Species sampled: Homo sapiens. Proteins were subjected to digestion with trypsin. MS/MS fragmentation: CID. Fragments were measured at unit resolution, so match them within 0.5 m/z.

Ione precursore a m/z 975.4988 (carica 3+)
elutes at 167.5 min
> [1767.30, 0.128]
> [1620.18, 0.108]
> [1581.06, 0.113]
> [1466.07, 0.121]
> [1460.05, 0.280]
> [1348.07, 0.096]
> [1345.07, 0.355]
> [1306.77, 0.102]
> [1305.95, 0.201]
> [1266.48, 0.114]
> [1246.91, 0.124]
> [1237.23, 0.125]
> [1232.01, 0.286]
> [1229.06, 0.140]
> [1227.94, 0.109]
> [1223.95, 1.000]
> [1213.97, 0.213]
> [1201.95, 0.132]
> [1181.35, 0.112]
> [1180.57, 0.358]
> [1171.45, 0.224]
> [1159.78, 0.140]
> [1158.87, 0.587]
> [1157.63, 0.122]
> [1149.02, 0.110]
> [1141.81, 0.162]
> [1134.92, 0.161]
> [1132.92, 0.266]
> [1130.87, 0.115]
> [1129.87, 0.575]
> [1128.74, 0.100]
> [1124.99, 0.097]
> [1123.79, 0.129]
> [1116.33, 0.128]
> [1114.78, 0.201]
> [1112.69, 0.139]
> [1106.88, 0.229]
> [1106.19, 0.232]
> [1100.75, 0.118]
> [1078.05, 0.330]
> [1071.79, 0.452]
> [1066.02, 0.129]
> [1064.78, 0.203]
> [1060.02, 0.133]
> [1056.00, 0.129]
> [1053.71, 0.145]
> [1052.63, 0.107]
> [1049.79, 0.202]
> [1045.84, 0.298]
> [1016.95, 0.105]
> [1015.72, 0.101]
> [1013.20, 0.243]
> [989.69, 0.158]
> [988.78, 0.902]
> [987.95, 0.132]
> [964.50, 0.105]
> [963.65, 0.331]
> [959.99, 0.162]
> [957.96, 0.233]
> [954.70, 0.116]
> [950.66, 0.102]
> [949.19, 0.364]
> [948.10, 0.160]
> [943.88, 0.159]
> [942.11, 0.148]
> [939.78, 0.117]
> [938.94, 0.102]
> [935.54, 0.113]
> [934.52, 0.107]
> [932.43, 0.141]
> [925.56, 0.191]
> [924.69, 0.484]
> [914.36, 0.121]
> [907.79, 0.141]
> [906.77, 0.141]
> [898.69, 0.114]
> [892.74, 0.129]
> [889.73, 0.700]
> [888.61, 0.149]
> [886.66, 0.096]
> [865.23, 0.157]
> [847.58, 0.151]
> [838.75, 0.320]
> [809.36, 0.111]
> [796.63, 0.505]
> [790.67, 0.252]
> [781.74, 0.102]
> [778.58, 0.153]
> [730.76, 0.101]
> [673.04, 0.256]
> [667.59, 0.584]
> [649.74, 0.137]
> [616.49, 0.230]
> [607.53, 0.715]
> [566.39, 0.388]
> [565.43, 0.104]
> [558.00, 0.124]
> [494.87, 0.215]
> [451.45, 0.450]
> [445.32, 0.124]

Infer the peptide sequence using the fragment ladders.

The precursor ion (m/z 975.4988, charge 3+) has a neutral mass of 2923.475 Da.

y ladder (C-terminus first), start = water + proton (19.018):
y1 451.45: +432.43 = K(+304.21)
y2 566.39: +114.94 = D
y3 667.59: +101.20 = T
y4 796.63: +129.04 = E
y5 924.69: +128.06 = Q
y6 1071.79: +147.10 = F
y7 1158.87: +87.08 = S
y8 1305.95: +147.08 = F
y10 1581.06: +275.11 = a gap that may be C(+57.02) + D, or F + Q, or M(+15.99) + Q (this step gives no order)
What is left from the last y ion to MH+: 1343.42 = an open gap

b ladder from the N-terminus, baseline proton = 1.007:
b? 790.67: +789.66 = an open gap
b? 889.73: +99.06 = V
b? 988.78: +99.05 = V
b? 1045.84: +57.06 = G
b? 1132.92: +87.08 = S
b? 1232.01: +99.09 = V
b? 1345.07: +113.06 = L/I
b? 1460.05: +114.98 = D

The complement of y 1305.95 lies 159.49 from b 1460.05: C(+57.02)

From these steps alone: [789.66]VVGSVLDC[Carbamidomethyl]FSFQETDK[TMTpro]. Any L could be I.

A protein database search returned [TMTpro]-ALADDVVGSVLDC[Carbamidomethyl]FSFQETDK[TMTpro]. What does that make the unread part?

789.66 = [TMTpro]-ALADD (calculated 789.419)
Its calculated mass is 2923.477 Da, and the precursor gives 2923.475.

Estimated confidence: 99%
Peak labels:
ion	m/z
y1	451.45
y2	566.39
b10-18^2	607.53
b10^2	616.49
y3	667.59
b11^2	673.04
b12^2	730.76
b5	790.67
y4	796.63
y11-18^2	838.75
y11^2	847.58
b6	889.73
y5	924.69
y5 isotope	925.56
b7	988.78
b7 isotope	989.69
b8	1045.84
y6	1071.79
b18^2	1129.87
b9	1132.92
y7-17	1141.81
y7	1158.87
y7 isotope	1159.78
b19-18^2	1171.45
b19^2	1180.57
b10	1232.01
y8	1305.95
y8 isotope	1306.77
b11	1345.07
b12	1460.05
y10	1581.06